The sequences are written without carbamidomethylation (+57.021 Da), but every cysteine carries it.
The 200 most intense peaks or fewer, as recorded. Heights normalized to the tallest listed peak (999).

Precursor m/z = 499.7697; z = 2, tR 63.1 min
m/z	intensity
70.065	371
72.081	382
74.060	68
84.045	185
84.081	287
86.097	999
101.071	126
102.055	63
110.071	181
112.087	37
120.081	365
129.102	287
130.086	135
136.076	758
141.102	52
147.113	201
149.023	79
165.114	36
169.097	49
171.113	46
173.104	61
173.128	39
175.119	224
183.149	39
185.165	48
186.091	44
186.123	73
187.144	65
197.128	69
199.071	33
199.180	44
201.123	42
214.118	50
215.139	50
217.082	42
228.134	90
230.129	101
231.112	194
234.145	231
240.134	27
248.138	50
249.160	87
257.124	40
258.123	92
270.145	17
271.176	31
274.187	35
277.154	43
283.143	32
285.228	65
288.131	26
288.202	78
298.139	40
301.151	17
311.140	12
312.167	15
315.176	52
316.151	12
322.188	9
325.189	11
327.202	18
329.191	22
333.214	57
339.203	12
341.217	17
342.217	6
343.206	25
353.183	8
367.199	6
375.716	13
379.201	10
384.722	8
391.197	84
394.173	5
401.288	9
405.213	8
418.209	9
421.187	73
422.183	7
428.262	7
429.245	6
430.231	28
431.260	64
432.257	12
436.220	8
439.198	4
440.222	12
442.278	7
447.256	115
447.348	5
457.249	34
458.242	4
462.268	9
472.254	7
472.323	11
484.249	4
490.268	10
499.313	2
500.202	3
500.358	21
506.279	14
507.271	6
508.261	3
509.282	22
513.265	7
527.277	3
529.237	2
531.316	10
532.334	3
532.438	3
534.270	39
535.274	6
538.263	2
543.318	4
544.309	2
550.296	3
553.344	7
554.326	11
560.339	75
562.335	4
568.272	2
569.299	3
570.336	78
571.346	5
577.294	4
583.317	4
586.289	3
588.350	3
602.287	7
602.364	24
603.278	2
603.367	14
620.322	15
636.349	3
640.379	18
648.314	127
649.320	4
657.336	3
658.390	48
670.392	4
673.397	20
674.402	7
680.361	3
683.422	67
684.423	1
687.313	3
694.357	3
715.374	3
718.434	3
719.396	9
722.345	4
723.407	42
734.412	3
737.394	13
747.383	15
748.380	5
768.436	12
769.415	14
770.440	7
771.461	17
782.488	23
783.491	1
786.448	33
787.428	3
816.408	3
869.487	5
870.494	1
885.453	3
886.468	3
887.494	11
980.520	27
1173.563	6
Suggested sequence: QFYINVSK (99%)
PTMs: none; Elemental formula: C47H71N11O13; Calculated monoisotopic mass: 997.5233 Da; Mass error: +1.6 ppm; Explained intensity: 59%; Backbone bonds with an ion: 6 of 7; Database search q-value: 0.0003; Precursor neutral mass: 997.525 Da
Fragment annotation: 147.113 is y1 +K; 234.145 is y2 +S; 333.214 is y3 +V; 447.256 is y4 +N; 560.339 is y5 +I; 723.407 is y6 +Y; 439.198 is b3 +QFY; 129.102 is y1-18; 130.086 is y1-17; 429.245 is y4-18; 430.231 is y4-17; 543.318 is y5-17; 258.123 is b2-18; 421.187 is b3-18; 534.270 is b4-18; 648.314 is b5-18; 747.383 is b6-18; 101.071 is a1; 248.138 is a2; 186.123 is internal-NV-28; 214.118 is internal-NV; 228.134 is internal-IN; 249.160 is internal-YI-28; 277.154 is internal-YI; 283.143 is internal-FY-28; 301.151 is internal-NVS; 311.140 is internal-FY; 327.202 is internal-INV; 391.197 is internal-YIN; 490.268 is internal-YINV; 538.263 is internal-FYIN; 72.081 is Imm-V; 84.045 is Imm-Q-17; 84.081 is Imm-K-17; 86.097 is Imm-L/I; 120.081 is Imm-F; 136.076 is Imm-Y; 535.274 is b4-18 M+1; 649.320 is b5-18 M+1

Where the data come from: The origin of the sample is Schistosoma mansoni. Sample conditions: material: male head; time: adult, 45 days after mouse infection; sex: male. Proteolysis was carried out with trypsin.